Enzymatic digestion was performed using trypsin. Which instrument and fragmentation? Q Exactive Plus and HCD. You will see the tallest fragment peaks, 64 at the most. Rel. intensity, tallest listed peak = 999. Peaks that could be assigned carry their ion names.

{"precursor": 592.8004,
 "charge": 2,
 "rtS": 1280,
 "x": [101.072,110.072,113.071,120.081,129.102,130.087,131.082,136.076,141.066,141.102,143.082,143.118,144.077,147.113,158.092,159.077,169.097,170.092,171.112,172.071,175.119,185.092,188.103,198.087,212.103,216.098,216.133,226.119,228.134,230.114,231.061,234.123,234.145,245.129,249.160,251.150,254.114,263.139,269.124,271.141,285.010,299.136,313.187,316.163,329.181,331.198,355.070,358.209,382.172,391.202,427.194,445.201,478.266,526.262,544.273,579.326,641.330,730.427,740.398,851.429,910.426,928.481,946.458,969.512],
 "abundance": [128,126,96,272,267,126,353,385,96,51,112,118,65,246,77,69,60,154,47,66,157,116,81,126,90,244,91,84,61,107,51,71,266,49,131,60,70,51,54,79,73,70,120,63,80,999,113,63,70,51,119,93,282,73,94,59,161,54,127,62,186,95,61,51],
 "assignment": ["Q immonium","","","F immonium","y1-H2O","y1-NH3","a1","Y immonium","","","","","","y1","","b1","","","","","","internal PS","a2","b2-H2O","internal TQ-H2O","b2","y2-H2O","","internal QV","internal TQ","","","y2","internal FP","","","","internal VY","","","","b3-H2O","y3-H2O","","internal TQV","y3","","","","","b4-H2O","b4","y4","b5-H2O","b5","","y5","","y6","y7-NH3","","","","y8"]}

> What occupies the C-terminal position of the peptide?
K, lysine.

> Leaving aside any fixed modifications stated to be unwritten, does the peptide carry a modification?
Yes, carbamidomethylation on the N-terminus.

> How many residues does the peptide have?
Its length is 10 residues.

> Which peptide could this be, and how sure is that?
(+57.02)-TGTQVYFPSK (90%)

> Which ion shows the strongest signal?
Assignment for m/z 331.198: y3, i.e. the last 3 residues (PSK), charge 1+.

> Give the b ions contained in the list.
b1, b2, b4 and b5.